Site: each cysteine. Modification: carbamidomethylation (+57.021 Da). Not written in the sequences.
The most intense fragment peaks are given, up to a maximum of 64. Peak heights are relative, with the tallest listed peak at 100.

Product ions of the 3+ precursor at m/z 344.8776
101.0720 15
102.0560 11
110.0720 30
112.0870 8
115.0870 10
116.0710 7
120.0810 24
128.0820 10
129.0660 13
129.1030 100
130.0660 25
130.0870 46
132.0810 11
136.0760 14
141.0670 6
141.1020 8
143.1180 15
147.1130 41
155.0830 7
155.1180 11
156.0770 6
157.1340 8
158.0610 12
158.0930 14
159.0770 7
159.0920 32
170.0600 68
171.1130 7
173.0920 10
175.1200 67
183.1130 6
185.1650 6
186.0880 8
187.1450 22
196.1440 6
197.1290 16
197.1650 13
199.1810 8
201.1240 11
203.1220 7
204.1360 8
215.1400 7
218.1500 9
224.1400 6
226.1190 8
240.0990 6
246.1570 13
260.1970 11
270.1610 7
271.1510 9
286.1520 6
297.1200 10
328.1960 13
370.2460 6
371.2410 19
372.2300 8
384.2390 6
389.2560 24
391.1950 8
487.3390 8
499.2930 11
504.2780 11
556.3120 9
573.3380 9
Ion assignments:
y1	147.1130
y2	260.1970
y5	573.3380
b3	389.2560
y1-H2O	129.1030
y1-NH3	130.0870
y3-H2O	370.2460
y5-NH3	556.3120
b3-H2O	371.2410
b3-NH3	372.2300
b5-H2O	499.2930
imm. Q	101.0720
imm. F	120.0810
Candidates, best first: {"KFLAGQQLK": "98%"}
Modified residues: none | Elemental formula: C48H81N13O12 | Calculated monoisotopic mass: 1031.6128 Da | Error: -1.7 ppm | Explained intensity: 33% | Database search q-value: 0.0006 | Measured neutral mass: 1031.611 Da

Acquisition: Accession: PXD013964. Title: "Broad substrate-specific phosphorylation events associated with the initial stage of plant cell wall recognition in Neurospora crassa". The sample derives from Neurospora crassa. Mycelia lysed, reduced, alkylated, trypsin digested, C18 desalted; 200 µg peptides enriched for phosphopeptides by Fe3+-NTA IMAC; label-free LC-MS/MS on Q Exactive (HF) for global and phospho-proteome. The sample: strain: FGSC 2489; genotype: wild type; medium: Vogel's salts, pre-grown on 2% sucrose; treatment: D-xylose; dose: 2 mM; time: 2 minute. The proteins were cleaved with trypsin.